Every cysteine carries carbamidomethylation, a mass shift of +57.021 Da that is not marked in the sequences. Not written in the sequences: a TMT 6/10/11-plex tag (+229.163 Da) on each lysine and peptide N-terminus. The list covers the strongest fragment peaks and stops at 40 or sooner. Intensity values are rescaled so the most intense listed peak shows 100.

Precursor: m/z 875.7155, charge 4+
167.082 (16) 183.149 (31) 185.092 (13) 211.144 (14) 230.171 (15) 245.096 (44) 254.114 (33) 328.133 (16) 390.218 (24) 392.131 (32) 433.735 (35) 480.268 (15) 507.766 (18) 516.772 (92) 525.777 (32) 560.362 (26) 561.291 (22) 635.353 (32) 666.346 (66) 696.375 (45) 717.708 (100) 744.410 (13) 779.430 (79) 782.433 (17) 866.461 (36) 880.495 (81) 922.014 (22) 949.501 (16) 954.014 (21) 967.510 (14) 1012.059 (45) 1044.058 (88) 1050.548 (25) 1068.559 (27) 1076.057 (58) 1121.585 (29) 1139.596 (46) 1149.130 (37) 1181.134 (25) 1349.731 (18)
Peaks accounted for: 635.353 -> y(5)+ | 782.433 -> y(11)++ | 880.495 -> y(13)++ +PV | 954.014 -> y(14)++ +M[Oxidation] | 1076.057 -> y(16)++ +PM[Oxidation] | 717.708 -> y(16)+++ | 1181.134 -> y(18)++ +PL | 480.268 -> b(2)+ +SY | 666.346 -> b(3)+ +W | 779.430 -> b(4)+ +L | 866.461 -> b(5)+ +S | 967.510 -> b(6)+ +T | 1068.559 -> b(7)+ +T | 1139.596 -> b(8)+ +A | 1349.731 -> b(10)+ +PL | 922.014 -> y(14)-CH4SO++ | 1044.058 -> y(16)-CH4SO++ | 1149.130 -> y(18)-CH4SO++ | 949.501 -> b(6)-H2O+ | 1050.548 -> b(7)-H2O+ | 1121.585 -> b(8)-H2O+ | 183.149 -> internal PL-CO | 211.144 -> internal PL | 245.096 -> internal PM[Oxidation] | 392.131 -> internal PM[Oxidation]M[Oxidation] | 230.171 -> cleaved tag
Rank 1: SYWLSTTAPLPM[Oxidation]M[Oxidation]PVAEEEIKPYISR
Confidence: 0.90
PTMs: oxidation on M12 and oxidation on M13
Precursor error: +4.1 ppm
Intensity explained: 70%
Backbone bonds with an ion: 12 of 25
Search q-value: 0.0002
Protein match: Collagen type IV alpha 2 chain (Col4a2, F1M6Q3)
Neutral mass: 3498.833 Da
Order not fixed by the main ion series: S1-Y2, P9-L10, P11-M12, P14-V15, A16-K21, P22-R26

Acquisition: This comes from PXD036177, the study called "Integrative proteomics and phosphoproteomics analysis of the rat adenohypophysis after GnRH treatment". The sample was sourced from Rattus norvegicus. Adenohypophysis lysed in 8 M urea, reduced, alkylated, trypsin digested, TMT labelled, high-pH reverse-phase fractionated, IMAC phosphopeptide enrichment; EASY-nLC 1200 nanoLC coupled to Q Exactive HF-X, DDA, MaxQuant. The sample: material: adenohypophysis; multiplexed conditions: negative control and GnRH (gonadorelin) treated. For digestion, trypsin was used. Fragmentation used: HCD.